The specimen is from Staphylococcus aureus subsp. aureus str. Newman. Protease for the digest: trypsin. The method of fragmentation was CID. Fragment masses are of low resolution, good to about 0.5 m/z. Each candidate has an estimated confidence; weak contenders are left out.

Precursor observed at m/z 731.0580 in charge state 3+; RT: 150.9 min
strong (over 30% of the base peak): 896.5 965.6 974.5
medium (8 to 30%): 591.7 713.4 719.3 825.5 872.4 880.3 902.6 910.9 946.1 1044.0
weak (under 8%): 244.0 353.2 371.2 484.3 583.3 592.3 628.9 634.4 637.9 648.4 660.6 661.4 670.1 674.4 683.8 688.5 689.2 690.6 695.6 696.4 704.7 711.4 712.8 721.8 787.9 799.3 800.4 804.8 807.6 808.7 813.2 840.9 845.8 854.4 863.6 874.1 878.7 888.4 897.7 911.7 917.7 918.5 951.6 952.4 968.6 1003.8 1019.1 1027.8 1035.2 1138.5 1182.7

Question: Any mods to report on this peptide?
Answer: Yes, list a heavy SILAC label on K9 and a heavy SILAC label on K19.

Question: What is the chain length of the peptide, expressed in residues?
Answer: It has 19 residues.

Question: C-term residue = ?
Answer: K (lysine).

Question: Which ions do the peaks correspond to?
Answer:
  371.2 y(3) +DTK[+8.0142]
  484.3 y(4) +L
  711.4 y(6) +QV
  825.5 y(7) +N
  896.5 y(8) +A
  1138.5 y(10) +EI
  637.9 y(11)^2 +K[+8.0142]
  872.4 y(15)^2
  946.1 y(16)^2 +F
  974.5 y(17)^2 +G
  244.0 b(2) +NE
  1182.7 b(10)
  591.7 b(10)^2
  648.4 b(11)^2 +I
  683.8 b(12)^2 +A
  910.9 b(16)^2
  968.6 b(17)^2 +D
  1019.1 b(18)^2 +T
  965.6 y(17)-H2O^2

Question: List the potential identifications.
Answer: NEGFQELVK[+8.0142]EIANQVLDTK[+8.0142]
Probability: 0.99

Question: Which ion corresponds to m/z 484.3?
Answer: That peak, m/z 484.3, is y(4): the last 4 residues (LDTK), charge 1+.

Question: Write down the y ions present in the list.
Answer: y3, y4, y6, y7, y8, y10, y11, y15, y16 and y17.

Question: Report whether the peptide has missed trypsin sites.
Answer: No site was missed.